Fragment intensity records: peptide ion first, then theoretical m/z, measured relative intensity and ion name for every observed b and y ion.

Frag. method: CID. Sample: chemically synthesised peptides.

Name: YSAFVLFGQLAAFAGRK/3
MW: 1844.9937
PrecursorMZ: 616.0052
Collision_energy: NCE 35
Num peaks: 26
216.140 1 y4 2+
251.103 8 b2
289.674 1 y5 2+
322.140 3 b3
325.193 2 y6 2+
360.235 1 y3
417.253 1 y8 2+
431.272 2 y4
469.208 8 b4
481.283 5 y9 2+
509.793 15 y10 2+
568.277 14 b5
578.341 8 y5
583.327 28 y11 2+
639.870 63 y12 2+
649.378 2 y6
681.361 6 b6
689.404 58 y13 2+
720.415 2 y7
762.938 55 y14 2+
798.456 100 y15 2+
828.429 5 b7
833.499 2 y8
841.972 28 y16 2+
850.451 2 b16 2+
885.451 1 b8

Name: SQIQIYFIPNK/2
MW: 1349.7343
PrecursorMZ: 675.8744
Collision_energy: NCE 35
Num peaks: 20
216.098 12 b2
261.156 3 y2
329.182 8 b3
358.208 100 y3
457.241 8 b4
471.293 33 y4
511.787 2 y8 2+
568.329 10 y9 2+
570.325 26 b5
618.361 29 y5
632.358 14 y10 2+
733.388 14 b6
781.424 40 y6
880.456 25 b7
894.508 19 y7
993.540 93 b8
1022.567 24 y8
1090.593 2 b9
1135.651 23 y9
1204.636 5 b10

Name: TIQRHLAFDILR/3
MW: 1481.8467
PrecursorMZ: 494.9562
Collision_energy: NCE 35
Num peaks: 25
175.119 5 y1
215.139 8 b2
288.203 5 y2
318.682 20 b5 2+
332.195 3 y5 2+
375.224 76 b6 2+
401.287 37 y3
410.743 86 b7 2+
424.255 13 y7 2+
484.277 16 b8 2+
499.299 3 b4
516.314 29 y4
541.791 42 b9 2+
570.835 14 y9 2+
598.333 8 b10 2+
634.865 100 y10 2+
636.358 57 b5
654.875 5 b11 2+
663.382 95 y5
691.407 7 y11 2+
734.420 73 y6
749.442 2 b6
820.479 3 b7
847.504 9 y7
984.562 1 y8

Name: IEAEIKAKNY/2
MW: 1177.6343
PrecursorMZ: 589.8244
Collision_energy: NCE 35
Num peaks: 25
182.081 6 y1
243.134 39 b2
296.124 21 y2
312.179 3 y5 2+
314.171 18 b3
368.721 7 y6 2+
378.219 4 b7 2+
424.219 14 y3
433.243 2 y7 2+
442.266 14 b8 2+
443.214 20 b4
468.761 100 y8 2+
495.256 17 y4
499.287 73 b9 2+
533.282 36 y9 2+
556.298 13 b5
623.351 35 y5
684.393 5 b6
736.435 38 y6
755.430 20 b7
865.478 17 y7
883.525 36 b8
936.515 71 y8
997.568 9 b9
1065.557 4 y9

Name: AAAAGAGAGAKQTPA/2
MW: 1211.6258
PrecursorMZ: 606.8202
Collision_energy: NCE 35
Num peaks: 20
187.108 21 y2
285.156 1 b4
288.155 5 y3
413.214 2 b6
416.214 2 y4
463.246 2 b12 2+
500.265 4 y12 2+
513.770 16 b13 2+
541.273 4 b8
544.309 4 y5
562.296 6 b14 2+
571.302 2 y14 2+
598.294 29 b9
669.331 3 b10
672.367 3 y7
797.426 4 b11
800.426 2 y9
925.485 11 b12
928.485 2 y11
1026.533 100 b13

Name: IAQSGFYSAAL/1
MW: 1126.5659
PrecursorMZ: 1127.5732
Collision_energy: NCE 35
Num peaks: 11
524.271 3 y5
604.309 4 b6
671.340 2 y6
728.361 3 y7
767.372 15 b7
815.393 12 y8
854.404 14 b8
925.441 55 b9
943.452 13 y9
996.479 100 b10
1014.489 6 y10

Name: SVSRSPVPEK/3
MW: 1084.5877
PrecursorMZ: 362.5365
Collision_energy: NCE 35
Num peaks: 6
187.108 11 b2
285.168 1 y5 2+
307.666 2 b6 2+
357.201 3 b7 2+
373.208 14 y3
450.251 100 y8 2+

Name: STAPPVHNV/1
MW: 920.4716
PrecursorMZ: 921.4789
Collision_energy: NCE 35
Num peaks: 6
369.188 7 y3
565.309 3 y5
662.362 100 y6
690.357 18 b7
733.399 11 y7
804.400 13 b8

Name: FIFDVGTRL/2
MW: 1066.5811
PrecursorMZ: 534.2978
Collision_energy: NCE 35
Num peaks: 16
261.160 34 b2
288.203 4 y2
389.251 5 y3
404.222 9 y7 2+
408.228 8 b3
446.272 55 y4
460.764 3 y8 2+
468.751 74 b8 2+
523.255 10 b4
545.341 14 y5
622.324 27 b5
660.367 17 y6
679.345 4 b6
780.393 2 b7
807.436 100 y7
936.494 7 b8